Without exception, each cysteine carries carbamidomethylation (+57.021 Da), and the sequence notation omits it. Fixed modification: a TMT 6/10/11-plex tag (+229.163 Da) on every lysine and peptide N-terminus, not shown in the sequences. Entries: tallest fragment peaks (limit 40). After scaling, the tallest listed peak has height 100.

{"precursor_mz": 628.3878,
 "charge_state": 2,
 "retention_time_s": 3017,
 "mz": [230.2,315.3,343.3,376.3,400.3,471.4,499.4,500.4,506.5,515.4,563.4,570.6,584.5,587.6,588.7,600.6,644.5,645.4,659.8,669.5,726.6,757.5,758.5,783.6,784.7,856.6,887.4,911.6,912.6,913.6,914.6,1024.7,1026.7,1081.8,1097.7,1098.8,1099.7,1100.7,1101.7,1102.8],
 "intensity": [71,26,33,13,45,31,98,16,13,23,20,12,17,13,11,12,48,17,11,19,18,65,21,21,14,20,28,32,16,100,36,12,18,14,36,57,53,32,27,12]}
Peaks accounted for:
ion	m/z
a1	315.3
b1	343.3
b2	400.3
a3	471.4
b3	499.4
b3 isotope	500.4
a4	584.5
y7	644.5
y7 isotope	645.4
b5	669.5
b6	726.6
y8	757.5
y8 isotope	758.5
b7	783.6
y9	856.6
b8	911.6
b8 isotope	912.6
y10	913.6
y10 isotope	914.6
b9	1024.7
b10	1081.8
Possible peptides: {"IGVLGGGQLGR": 0.99}
Modifications: only the fixed ones | Molecular formula: C52[13C]4H99N16[15N]O15 | Calculated monoisotopic mass: 1254.7611 Da | Error: -0.0 ppm | Matched intensity: 60% | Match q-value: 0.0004 | Protein: ATP-grasp domain-containing protein (PECAL_1P30000, A0A8J2WTF3) | Species: Pelagomonas calceolata | Residues the ladder does not order: none

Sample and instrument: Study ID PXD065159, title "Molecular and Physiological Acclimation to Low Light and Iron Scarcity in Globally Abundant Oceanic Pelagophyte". organism=Pelagomonas calceolata. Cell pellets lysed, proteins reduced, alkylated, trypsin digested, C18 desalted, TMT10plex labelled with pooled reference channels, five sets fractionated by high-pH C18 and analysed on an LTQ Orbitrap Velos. Conditions of this sample: strain: CCMP1756; material: cells; medium: Aquil synthetic seawater; mixed conditions: iron replete, deplete and resupply at high and low light, day and night, plus pooled reference; fraction: 9. Digested with trypsin. The spectra come from LTQ Orbitrap Velos, and fragmentation was by CID. Expect fragment mass errors of up to 0.5 m/z.